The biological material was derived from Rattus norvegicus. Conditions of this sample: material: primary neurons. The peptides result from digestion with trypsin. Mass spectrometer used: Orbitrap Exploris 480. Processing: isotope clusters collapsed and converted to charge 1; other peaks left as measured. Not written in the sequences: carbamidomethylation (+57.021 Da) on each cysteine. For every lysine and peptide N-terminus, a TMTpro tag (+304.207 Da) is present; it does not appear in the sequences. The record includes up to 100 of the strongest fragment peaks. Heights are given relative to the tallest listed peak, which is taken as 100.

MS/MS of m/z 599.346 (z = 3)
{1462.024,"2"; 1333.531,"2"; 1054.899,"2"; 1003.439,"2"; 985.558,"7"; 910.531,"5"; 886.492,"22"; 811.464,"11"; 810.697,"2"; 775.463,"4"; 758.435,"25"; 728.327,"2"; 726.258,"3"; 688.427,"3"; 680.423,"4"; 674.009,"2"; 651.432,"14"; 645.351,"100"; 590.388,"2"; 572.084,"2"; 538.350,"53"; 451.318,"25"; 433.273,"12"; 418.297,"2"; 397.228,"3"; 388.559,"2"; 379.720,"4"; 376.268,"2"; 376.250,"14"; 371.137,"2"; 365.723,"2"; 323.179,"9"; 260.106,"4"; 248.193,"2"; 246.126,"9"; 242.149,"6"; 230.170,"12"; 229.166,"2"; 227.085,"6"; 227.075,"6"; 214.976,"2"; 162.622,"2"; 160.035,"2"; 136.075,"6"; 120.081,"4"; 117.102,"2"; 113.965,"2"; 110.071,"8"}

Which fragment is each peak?
* 451.318 = y_1
* 538.350 = y_2
* 651.432 = y_3
* 811.464 = y_4
* 910.531 = y_5
* 376.250 = b_1
* 433.273 = b_2
* 645.351 = b_4
* 758.435 = b_5
* 886.492 = b_6
* 985.558 = b_7
* 397.228 = y_4-H2O^2+
* 242.149 = internal-LQ
* 260.106 = internal-VC

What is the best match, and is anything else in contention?
AGPDLQVCLSK
Conf.: 99%

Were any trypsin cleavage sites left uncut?
No missed sites.

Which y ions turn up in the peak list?
y1, y2, y3, y4 and y5.

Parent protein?
Glypican 5 (Gpc5, A0ABK0LRH5), residues 127 to 137.